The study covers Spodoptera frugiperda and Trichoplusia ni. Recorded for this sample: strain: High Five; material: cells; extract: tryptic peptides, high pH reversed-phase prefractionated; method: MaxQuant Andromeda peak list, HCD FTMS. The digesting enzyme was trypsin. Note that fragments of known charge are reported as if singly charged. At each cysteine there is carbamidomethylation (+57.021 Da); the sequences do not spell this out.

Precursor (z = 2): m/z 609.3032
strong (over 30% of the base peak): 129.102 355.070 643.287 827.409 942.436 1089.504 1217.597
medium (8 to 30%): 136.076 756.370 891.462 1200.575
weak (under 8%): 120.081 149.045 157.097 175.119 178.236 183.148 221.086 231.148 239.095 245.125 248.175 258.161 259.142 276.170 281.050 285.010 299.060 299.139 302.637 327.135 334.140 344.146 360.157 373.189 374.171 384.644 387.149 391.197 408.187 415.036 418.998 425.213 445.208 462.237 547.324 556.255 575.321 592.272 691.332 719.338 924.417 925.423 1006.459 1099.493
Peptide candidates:
  KFDAISMYSR - almost certain
Mods: none | Molecular formula: C54H84N14O16S | Intensity explained: 71% | Residues whose order the peaks leave open: Y8-S9
What each peak is:
| m/z | ion |
|---|---|
| 120.081 | imm. F |
| 136.076 | imm. Y |
| 175.119 | y1 |
| 245.125 | y2-NH3 |
| 248.175 | a2 |
| 258.161 | b2-H2O |
| 259.142 | b2-NH3 |
| 276.170 | b2 |
| 334.140 | int(FDA) |
| 373.189 | b3-H2O |
| 374.171 | b3-NH3 |
| 391.197 | b3 |
| 408.187 | y3-NH3 |
| 425.213 | y3 |
| 445.208 | b4-NH3 |
| 462.237 | b4 |
| 547.324 | a5 |
| 556.255 | y4 |
| 575.321 | b5 |
| 643.287 | y5 |
| 756.370 | y6 |
| 827.409 | y7 |
| 924.417 | y8-H2O |
| 925.423 | y8-H2O isotope |
| 942.436 | y8 |
| 1089.504 | y9 |
| 1217.597 | parent |